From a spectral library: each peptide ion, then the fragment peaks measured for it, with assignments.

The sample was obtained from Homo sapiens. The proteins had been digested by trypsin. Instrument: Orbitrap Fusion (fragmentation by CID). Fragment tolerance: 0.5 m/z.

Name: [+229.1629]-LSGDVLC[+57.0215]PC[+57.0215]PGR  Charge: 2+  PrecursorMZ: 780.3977
230.1 13
312.1 9 y3-NH3
315.3 12 a1
329.2 6 y3
343.2 19 b1
376.2 10
430.2 11 b2
505.2 9
523.3 6
569.2 7 y5-NH3
580.2 6
584.2 7 b4-H2O
586.1 30 y5
592.8 14
602.3 100 b4
603.1 9 b4 isotope
614.3 6
636.4 6
701.4 21 b5
729.2 6 y6-NH3
730.3 7
734.9 16
737.4 34
746.2 20 y6
747.3 10 y6 isotope
748.4 26
752.6 19
753.6 6
758.3 10
759.4 11
762.3 13
763.4 33
764.6 9
765.5 7
771.5 33 p-H2O^2
790.5 10
813.4 12
814.5 24 b6
815.4 7 b6 isotope
839.0 7
857.1 14
859.4 20 y7
877.2 6
881.1 6
883.3 11
925.0 6
946.4 10 a7
958.4 98 y8
959.4 10 y8 isotope
967.9 13
974.5 41 b7
1038.3 6
1055.4 6 y9-H2O
1073.5 9 y9
1130.4 17 y10
1203.7 6
1217.5 59 y11
1218.5 7 y11 isotope
1231.6 27 b9
1330.6 19
1402.7 32
1403.7 31
1404.6 21
1405.6 22
Estimated confidence: very strong, 99%

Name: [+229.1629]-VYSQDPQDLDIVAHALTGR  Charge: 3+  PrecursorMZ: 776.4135
341.1 11
376.2 5
446.3 12 y4
469.4 7 y9^2
482.2 5
482.9 7
492.2 8 b2
517.3 18 y5
526.7 7 y10^2
552.0 5
569.2 17
570.2 6
572.9 5
582.3 8
583.6 9 y11^2
638.6 22 b9^2
640.8 6 y12^2
654.3 27 y6
655.4 14 y6 isotope
665.8 6
696.4 7
703.1 6
707.2 12 b4 or y7-H2O
708.3 5
725.4 35 y7
726.4 15 y7 isotope
736.5 6
743.4 7 b11-H2O^2
752.6 9 b11^2
753.6 100 y14^2
754.4 17
764.7 17
768.0 6
770.7 12 p-H2O^3
802.3 8
821.4 5
822.4 88 b5
823.3 38 b5 isotope
824.4 26
825.4 18
830.3 5
872.2 5
906.2 9 b14^2
918.9 6
920.7 5
937.6 9 y9
938.4 4 y9 isotope
941.6 14 b15^2
942.3 7
977.4 6
998.6 13
1000.0 9 y18^2
1040.0 5
1047.4 5 b7
1048.7 8 b17^2
1052.5 18 y10
1053.5 13 y10 isotope
1162.5 9 b8
1163.6 7 b8 isotope
1165.7 5 y11
1364.6 6
1390.6 9 b10
1391.6 9 y13-NH3
1612.1 4
Estimated confidence: very strong, 99%

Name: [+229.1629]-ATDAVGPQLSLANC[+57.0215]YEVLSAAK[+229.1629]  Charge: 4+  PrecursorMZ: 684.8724
376.2 20 y1
377.3 2 y1 isotope
447.2 41 y2
448.2 11 y2 isotope
485.3 3
518.3 9 y3
541.8 18 b9^2
576.4 11
585.2 6
586.0 4
588.4 2
605.3 8 y4
606.4 3 y4 isotope
608.7 2
617.2 2
632.9 25 b11-H2O^2
633.7 4
641.9 11 b11^2
654.7 3
659.4 4
666.1 4
667.9 3
673.8 12
676.2 10
677.6 26 b12^2
678.4 3
687.4 3 b5
692.4 6
698.9 2
711.4 27
712.1 9
718.8 8
719.6 2
727.9 23 y11^2
728.9 5
734.6 29 b13^2
737.1 3
740.6 23
744.4 3 b6
745.4 3
752.6 7
758.3 100
759.4 3
764.3 48
765.3 3
779.1 2
781.9 6
784.4 4 y12^2
787.9 54
788.7 8
808.5 2
814.5 2
819.5 2
827.8 2
828.5 5
846.0 3
919.4 4
920.4 2
960.6 5
969.4 2 b8
990.4 4
1008.5 3
1009.7 6
1010.5 5
Estimated confidence: very strong, 99%